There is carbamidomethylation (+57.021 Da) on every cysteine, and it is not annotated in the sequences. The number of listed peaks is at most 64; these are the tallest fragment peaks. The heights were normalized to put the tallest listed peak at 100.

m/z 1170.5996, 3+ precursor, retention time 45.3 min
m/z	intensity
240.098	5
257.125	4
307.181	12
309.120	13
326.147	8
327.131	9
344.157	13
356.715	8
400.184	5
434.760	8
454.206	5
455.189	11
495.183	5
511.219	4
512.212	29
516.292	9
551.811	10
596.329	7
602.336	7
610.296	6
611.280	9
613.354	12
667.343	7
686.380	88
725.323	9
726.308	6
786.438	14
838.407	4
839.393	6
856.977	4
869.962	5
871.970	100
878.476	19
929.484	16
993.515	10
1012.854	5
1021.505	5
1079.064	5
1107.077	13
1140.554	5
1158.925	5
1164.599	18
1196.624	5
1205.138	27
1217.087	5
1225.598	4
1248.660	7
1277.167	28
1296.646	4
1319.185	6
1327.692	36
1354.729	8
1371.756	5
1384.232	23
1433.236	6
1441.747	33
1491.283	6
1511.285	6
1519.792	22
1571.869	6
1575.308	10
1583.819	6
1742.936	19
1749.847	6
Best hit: QSQQGVDITGSPVGGIQN(+0.98)GNSIPATAYGVVPANRR (98%)
PTMs: deamidation on N18; Elemental formula: C148H241N47O52; Theoretical neutral mass: 3508.7659 Da; Precursor mass error: +3.2 ppm; Explained intensity: 87%; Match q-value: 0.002; Protein: Putative Iron(III) dicitrate transport protein FecA (NITINOP_1884, A0A0S4KUJ1); Position in protein: 351-385; Organism: Candidatus Nitrospira
Fragment ions:
- 257.125: internal-QQ
- 307.181: y5^2
- 326.147: b3-H2O
- 327.131: b3-NH3
- 344.157: b3
- 356.715: y6^2
- 400.184: internal-QGVD
- 434.760: y8^2
- 454.206: b4-H2O
- 455.189: b4-NH3
- 512.212: b5-NH3
- 551.811: y10^2
- 596.329: y5-NH3
- 602.336: y11^2
- 610.296: b6-H2O
- 611.280: b6-NH3
- 613.354: y5
- 686.380: y13^2
- 725.323: b7-H2O
- 726.308: b7-NH3
- 786.438: y15^2
- 838.407: b8-H2O
- 839.393: b8-NH3
- 871.970: y17^2
- 929.484: y18^2
- 993.515: y19^2
- 1107.077: y22^2
- 1164.599: parent-H2O^3
- 1196.624: y24-NH3^2
- 1205.138: y24^2
- 1248.660: y25^2
- 1277.167: y26^2
- 1319.185: y27-NH3^2
- 1327.692: y27^2
- 1354.729: y13-NH3
- 1371.756: y13
- 1384.232: y28^2
- 1433.236: y29-NH3^2
- 1441.747: y29^2
- 1491.283: y30^2
- 1511.285: y31-NH3^2
- 1519.792: y31^2
- 1571.869: y15
- 1575.308: y32-NH3^2
- 1583.819: y32^2
- 1742.936: y17
- 1749.847: b18-H2O

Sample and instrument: Organism(s): Candidatus Nitrospira inopinata. Enzyme: trypsin. Instrument = Q Exactive HF; fragmentation = HCD.